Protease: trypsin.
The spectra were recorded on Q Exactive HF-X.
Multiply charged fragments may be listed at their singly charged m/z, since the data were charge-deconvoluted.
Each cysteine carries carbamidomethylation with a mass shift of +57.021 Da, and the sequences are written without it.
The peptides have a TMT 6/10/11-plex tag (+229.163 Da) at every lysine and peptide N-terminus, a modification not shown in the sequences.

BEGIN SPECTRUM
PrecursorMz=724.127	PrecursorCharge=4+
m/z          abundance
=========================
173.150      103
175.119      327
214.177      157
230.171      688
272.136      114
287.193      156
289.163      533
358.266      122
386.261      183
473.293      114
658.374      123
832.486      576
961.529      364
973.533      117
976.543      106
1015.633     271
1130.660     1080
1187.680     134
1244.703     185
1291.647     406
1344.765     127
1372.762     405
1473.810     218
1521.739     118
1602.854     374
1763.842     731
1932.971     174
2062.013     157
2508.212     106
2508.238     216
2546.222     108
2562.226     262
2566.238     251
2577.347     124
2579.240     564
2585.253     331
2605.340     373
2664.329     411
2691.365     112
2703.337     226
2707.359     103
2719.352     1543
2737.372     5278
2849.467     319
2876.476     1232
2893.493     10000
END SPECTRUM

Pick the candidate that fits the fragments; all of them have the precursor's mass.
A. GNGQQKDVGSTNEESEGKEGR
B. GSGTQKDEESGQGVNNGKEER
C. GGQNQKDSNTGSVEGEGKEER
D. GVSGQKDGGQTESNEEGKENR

The peptide is GVSGQKDGGQTESNEEGKENR (D). Ion types: b and y; matched: 3 for A, 5 for B, 4 for C and 22 for D.

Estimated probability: 0.99
Annotated peaks: 2893.493 [prec] | 1130.660 [b7] | 1763.842 [y14] | 230.171 [whole tag] | 832.486 [y5] | 289.163 [y2] | 1291.647 [y9] | 1372.762 [b10] | 1602.854 [b12] | 2605.340 [b19] | 961.529 [y6] | 175.119 [y1] | 1015.633 [b6] | 1473.810 [b11] | 2508.238 [y19] | 1244.703 [b9] | 386.261 [b2] | 1932.971 [b15] | 2062.013 [b16] | 287.193 [b1] | 1187.680 [b8] | 1344.765 [a10] | 2577.347 [a19] | 658.374 [b5] | 358.266 [a2] | 1521.739 [y11] | 473.293 [b3] | 272.136 [y2-NH3]